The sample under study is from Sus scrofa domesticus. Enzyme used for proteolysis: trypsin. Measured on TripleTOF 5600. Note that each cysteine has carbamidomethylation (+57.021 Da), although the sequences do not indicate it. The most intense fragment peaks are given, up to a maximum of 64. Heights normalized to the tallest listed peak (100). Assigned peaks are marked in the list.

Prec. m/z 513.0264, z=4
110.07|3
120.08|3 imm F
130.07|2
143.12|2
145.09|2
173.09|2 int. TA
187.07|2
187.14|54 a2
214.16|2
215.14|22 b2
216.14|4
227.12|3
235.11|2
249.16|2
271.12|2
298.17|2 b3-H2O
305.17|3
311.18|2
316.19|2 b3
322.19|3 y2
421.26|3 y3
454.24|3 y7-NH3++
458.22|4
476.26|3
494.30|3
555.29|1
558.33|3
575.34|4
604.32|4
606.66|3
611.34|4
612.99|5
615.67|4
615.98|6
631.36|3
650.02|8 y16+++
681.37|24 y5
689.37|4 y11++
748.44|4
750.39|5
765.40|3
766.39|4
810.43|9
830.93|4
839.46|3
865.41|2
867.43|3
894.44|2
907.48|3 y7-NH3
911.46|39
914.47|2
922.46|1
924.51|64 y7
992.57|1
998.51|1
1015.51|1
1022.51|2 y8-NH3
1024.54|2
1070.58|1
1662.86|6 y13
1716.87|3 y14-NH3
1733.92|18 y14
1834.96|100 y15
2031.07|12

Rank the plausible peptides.
TLTAERPQLDSRPYVFR [near certain, 99%]

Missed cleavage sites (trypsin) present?
Zero.